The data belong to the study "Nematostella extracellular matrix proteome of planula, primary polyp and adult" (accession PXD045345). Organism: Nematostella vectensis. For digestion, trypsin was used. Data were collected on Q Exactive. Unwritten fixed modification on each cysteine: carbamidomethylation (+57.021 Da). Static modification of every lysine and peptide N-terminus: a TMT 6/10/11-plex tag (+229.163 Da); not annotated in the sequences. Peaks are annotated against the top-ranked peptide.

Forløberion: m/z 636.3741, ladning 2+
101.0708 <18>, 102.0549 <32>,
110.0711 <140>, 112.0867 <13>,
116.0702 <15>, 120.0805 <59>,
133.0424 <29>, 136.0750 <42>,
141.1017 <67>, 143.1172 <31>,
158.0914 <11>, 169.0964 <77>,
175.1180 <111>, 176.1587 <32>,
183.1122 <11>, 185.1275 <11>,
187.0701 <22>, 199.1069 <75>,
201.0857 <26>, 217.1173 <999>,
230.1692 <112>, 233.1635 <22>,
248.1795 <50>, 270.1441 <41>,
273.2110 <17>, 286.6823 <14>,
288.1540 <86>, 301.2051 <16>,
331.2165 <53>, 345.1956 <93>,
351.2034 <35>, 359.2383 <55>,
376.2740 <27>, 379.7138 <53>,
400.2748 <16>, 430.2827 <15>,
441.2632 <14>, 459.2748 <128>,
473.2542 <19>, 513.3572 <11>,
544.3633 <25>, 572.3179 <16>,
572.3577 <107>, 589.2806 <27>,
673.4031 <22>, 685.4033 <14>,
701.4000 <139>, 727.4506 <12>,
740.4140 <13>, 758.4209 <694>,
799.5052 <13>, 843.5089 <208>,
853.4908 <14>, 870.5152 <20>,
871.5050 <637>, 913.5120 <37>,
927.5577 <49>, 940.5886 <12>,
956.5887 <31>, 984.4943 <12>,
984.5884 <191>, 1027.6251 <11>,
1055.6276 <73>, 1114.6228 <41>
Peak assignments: [(217.1173, "y2+"), (288.1540, "y3+"), (331.2165, "b1+"), (459.2748, "b2+"), (572.3577, "b3+"), (701.4000, "b4+"), (758.4209, "b5+"), (871.5050, "b6+"), (984.5884, "b7+"), (1055.6276, "b8+"), (102.0549, "y1-H2O+"), (199.1069, "y2-H2O+"), (270.1441, "y3-H2O+"), (441.2632, "b2-H2O+"), (740.4140, "b5-H2O+"), (853.4908, "b6-H2O+"), (544.3633, "a3+"), (673.4031, "a4+"), (843.5089, "a6+"), (956.5887, "a7+"), (1027.6251, "a8+"), (141.1017, "internal-AP-CO"), (169.0964, "internal-AP"), (185.1275, "internal-IA"), (187.0701, "internal-EG"), (101.0708, "imm Q"), (230.1692, "tag ion")]
Potential peptides:
#1 TQLEGIIAPT: 0.99
PTMs: only the fixed ones
Molecular formula: C54[13C]4H99N12[15N]O18
Monoisotopic mass: 1270.7336 Da
Intensity explained: 76%
Bond coverage: 8 of 9
Organism: Nematostella vectensis
Residues whose order the peaks leave open: P9-T10